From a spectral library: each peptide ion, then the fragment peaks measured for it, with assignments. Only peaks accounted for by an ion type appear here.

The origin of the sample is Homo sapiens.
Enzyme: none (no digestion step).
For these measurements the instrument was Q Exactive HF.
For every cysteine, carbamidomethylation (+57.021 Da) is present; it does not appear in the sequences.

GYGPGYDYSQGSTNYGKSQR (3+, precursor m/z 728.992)
1964.869 = 76 <y18>, 1946.858 = 9 <y18-18>, 1907.851 = 100 <y17>, 1810.799 = 43 <y16>, 1753.782 = 22 <y15>,
1590.713 = 50 <y14>, 1312.631 = 24 <y12>, 1097.530 = 20 <y10>, 1040.512 = 2 <y9>, 974.429 = 2 <y18-17(2+)>,
953.481 = 2 <y8>, 868.882 = 2 <y15-17(2+)>, 852.434 = 4 <y7>, 636.622 = 6 <y17(3+)>, 613.301 = 4 <y11(2+)>,
604.788 = 3 <y11-17(2+)>, 575.325 = 9 <y5>, 433.172 = 4 <internal-PGYD>, 426.719 = 2 <y7(2+)>, 390.210 = 8 <y3>,
375.167 = 3 <b4>, 369.698 = 2 <y6(2+)>, 347.172 = 6 <a4>, 278.114 = 3 <b3>, 221.092 = 6 <b2>,
212.103 = 3 <internal-GPG>, 193.098 = 16 <a2>, 175.119 = 3 <y1>, 155.082 = 5 <internal-GP>
Posterior probability: 0.99

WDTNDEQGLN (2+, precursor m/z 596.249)
946.351 = 3 <b8>, 929.331 = 17 <b8-17>, 761.273 = 4 <b6>, 632.233 = 4 <b5>, 615.208 = 2 <b5-17>,
403.161 = 2 <b3>, 359.122 = 2 <internal-NDE>, 331.125 = 2 <internal-DTN>, 303.167 = 2 <y3>, 302.113 = 2 <b2>,
246.146 = 4 <y2>, 159.092 = 8 <Imm-W>, 133.061 = 100 <y1>, 87.056 = 14 <Imm-N>, 86.097 = 37 <Imm-L/I>,
84.045 = 7 <Imm-E-18>
Posterior probability: 0.99

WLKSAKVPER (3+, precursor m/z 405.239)
1027.621 = 15 <y9>, 914.540 = 18 <y8>, 796.471 = 6 <b7-17>, 786.446 = 27 <y7>, 714.427 = 6 <b6>,
500.283 = 13 <y4>, 407.252 = 6 <b7(2+)>, 401.214 = 100 <y3>, 272.175 = 12 <a2>, 175.119 = 13 <y1>,
159.092 = 25 <Imm-W>, 86.097 = 31 <Imm-L/I>, 84.081 = 15 <Imm-K-17>, 84.045 = 7 <Imm-E-18>
Posterior probability: 0.99

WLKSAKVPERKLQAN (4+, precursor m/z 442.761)
1581.941 = 31 <y14>, 1340.765 = 62 <y12>, 1323.734 = 19 <y12-17>, 1253.729 = 18 <y11>, 955.531 = 100 <y8>,
938.505 = 43 <y8-17>, 734.931 = 4 <y13(2+)>, 591.851 = 6 <y10(2+)>, 527.804 = 10 <y9(2+)>, 522.312 = 8 <b13(3+)>,
519.292 = 5 <y9-17(2+)>, 490.292 = 10 <y13(3+)>, 407.252 = 8 <b7(2+)>, 365.221 = 4 <y6(2+)>, 272.175 = 15 <a2>,
204.098 = 6 <y2>, 187.071 = 8 <y2-17>, 159.092 = 38 <Imm-W>, 133.061 = 29 <y1>
Posterior probability: 0.99

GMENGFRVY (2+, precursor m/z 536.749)
867.402 = 21 <y7-17>, 792.349 = 20 <b7>, 755.384 = 100 <y6>, 641.340 = 78 <y5>, 475.243 = 13 <internal-NGFR>,
437.250 = 14 <y3>, 189.069 = 38 <b2>, 182.081 = 42 <y1>, 161.075 = 40 <a2>, 136.076 = 49 <Imm-Y>,
120.081 = 23 <Imm-F>
Posterior probability: 0.99

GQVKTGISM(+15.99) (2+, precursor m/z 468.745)
751.404 = 37 <y7>, 652.334 = 28 <y6>, 571.320 = 9 <b6>, 514.298 = 7 <b5>, 400.256 = 16 <internal-KTGI>,
285.156 = 15 <b3>, 253.086 = 100 <y2>, 235.075 = 22 <y2-18>, 189.088 = 20 <y2-64>, 186.088 = 97 <b2>,
169.061 = 47 <b2-17>, 166.054 = 77 <y1>, 86.097 = 21 <Imm-L/I>, 84.082 = 25 <Imm-K-17>, 84.045 = 9 <Imm-Q-17>,
72.082 = 15 <Imm-V>
Posterior probability: 0.99